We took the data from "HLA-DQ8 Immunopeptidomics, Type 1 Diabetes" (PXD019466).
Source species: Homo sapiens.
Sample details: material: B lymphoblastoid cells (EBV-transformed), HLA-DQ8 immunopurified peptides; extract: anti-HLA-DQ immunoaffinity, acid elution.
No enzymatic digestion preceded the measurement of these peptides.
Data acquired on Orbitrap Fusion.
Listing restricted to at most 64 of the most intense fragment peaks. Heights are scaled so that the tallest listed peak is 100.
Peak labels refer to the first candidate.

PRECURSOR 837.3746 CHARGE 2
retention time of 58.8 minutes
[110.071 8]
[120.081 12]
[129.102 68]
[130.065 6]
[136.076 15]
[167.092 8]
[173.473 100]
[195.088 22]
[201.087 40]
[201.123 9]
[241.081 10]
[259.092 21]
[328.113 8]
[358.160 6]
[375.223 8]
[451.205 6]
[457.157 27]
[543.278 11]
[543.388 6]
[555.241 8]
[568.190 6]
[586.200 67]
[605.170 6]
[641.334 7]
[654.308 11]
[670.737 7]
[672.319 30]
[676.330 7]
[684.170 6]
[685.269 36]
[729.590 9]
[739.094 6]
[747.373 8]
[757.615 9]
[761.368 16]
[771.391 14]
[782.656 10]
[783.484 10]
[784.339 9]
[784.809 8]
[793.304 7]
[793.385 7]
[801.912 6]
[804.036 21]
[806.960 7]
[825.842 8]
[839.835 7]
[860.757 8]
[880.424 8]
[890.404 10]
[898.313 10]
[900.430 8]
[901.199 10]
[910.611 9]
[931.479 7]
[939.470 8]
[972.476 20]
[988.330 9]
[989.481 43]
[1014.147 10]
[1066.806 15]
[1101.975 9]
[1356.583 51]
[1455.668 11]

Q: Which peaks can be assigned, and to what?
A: 201.087 y2-H2O; 328.113 b3; 358.160 internal EEV; 457.157 b4; 568.190 b5-H2O; 586.200 b5; 685.269 b6; 761.368 y7; 784.339 b7; 890.404 y8; 989.481 y9; 1356.583 b12

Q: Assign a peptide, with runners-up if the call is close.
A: [Gln->pyro-Glu]-QSEEEVVEGEKEVEA 0.99

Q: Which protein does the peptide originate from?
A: BCL2/adenovirus E1B 19 kDa protein-interacting protein 3-like (BNIP3L, O60238), residues 119 to 133.

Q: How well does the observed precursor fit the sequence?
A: Expected m/z 837.3731; deviation +1.8 ppm.